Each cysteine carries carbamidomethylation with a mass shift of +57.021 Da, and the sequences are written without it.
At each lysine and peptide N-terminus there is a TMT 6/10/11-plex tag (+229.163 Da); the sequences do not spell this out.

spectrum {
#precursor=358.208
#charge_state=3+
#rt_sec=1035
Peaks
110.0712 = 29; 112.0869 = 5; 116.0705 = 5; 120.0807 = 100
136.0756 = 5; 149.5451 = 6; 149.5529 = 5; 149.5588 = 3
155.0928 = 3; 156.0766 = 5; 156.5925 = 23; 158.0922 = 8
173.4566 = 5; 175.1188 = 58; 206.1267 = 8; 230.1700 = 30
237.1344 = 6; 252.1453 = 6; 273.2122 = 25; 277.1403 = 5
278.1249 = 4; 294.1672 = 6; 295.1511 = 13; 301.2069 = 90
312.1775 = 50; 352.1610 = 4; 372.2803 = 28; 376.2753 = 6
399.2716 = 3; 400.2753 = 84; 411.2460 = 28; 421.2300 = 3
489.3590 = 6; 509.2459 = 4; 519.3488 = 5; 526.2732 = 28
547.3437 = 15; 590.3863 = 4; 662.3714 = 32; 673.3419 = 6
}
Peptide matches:
1) AVFDVHR	very strong, 99%
Modified residues: only the fixed ones; Elemental formula: C46[13C]4H78N13[15N]O12; Calculated monoisotopic mass: 1071.6028 Da; Intensity explained: 90%; Bond coverage: 6 of 6; Measured neutral mass: 1071.602 Da
Interpreted peaks:
110.0712 H immonium
112.0869 R-NH3 immonium
120.0807 F immonium
156.5925 y2^2
158.0922 y1-NH3
175.1188 y1
206.1267 y3^2
230.1700 cleaved tag
237.1344 int VH
273.2122 a1
294.1672 y2-H2O
295.1511 y2-NH3
301.2069 b1
312.1775 y2
352.1610 int DVH
372.2803 a2
400.2753 b2
411.2460 y3
509.2459 y4-NH3
519.3488 a3
526.2732 y4
547.3437 b3
662.3714 b4
673.3419 y5

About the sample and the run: Species sampled: Homo sapiens. Sample conditions: material: sperm from semen; clinical group: normal. The protease here was trypsin. Instrument = Orbitrap Fusion; fragmentation = HCD.